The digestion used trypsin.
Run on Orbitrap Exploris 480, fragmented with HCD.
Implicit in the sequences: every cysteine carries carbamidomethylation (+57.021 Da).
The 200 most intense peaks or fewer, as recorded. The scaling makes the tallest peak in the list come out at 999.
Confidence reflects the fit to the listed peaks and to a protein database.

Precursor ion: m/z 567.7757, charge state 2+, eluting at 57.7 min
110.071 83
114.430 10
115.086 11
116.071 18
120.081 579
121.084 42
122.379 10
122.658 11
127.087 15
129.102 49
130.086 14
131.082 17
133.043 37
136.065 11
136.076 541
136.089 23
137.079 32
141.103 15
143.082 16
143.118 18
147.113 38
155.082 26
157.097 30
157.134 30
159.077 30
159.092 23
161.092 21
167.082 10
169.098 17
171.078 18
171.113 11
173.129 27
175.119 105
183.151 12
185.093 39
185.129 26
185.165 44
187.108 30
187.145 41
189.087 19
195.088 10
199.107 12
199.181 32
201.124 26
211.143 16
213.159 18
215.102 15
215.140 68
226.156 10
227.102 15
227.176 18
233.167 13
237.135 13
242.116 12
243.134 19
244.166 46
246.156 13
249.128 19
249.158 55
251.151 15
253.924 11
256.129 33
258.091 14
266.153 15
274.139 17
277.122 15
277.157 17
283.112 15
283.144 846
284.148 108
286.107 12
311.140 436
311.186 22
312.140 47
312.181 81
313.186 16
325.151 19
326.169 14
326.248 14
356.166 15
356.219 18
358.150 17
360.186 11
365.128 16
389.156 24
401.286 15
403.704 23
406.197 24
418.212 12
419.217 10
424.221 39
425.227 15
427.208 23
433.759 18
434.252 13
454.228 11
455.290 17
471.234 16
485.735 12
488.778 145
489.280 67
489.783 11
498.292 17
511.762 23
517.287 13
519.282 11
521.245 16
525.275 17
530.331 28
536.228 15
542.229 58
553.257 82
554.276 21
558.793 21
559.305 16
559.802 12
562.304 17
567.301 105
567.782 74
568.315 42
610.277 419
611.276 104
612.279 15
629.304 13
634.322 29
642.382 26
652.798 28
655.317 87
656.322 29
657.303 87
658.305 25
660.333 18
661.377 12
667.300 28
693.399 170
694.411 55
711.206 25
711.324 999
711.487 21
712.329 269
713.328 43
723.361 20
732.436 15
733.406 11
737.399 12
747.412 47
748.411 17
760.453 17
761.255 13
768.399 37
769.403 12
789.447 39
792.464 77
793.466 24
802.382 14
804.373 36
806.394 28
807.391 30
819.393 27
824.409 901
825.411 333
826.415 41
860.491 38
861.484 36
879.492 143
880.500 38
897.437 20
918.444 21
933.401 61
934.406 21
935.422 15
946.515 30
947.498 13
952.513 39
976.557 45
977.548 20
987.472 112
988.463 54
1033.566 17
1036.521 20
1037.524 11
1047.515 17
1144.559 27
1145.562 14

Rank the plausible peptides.
FYITGFCAR
Reliability: 99%

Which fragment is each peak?
175.119 y1
246.156 y2
553.257 y4
610.277 y5
711.324 y6
356.166 y6++
824.409 y7
987.472 y8
311.140 b2
424.221 b3
525.275 b4
389.156 y3-NH3
536.228 y4-NH3
806.394 y7-H2O
403.704 y7-H2O++
283.144 a2
131.082 TG-CO internal
159.077 TG internal
187.145 IT-CO internal
215.140 IT internal
249.158 YI-CO internal
277.157 YI internal
365.128 GFC internal
120.081 imm F
133.043 imm C(cam)
136.076 imm Y
121.084 imm F isotope
137.079 imm Y isotope
284.148 a2 isotope
312.140 b2 isotope
425.227 b3 isotope
611.276 y5 isotope
612.279 y5 2nd isotope
712.329 y6 isotope
713.328 y6 2nd isotope
825.411 y7 isotope
826.415 y7 2nd isotope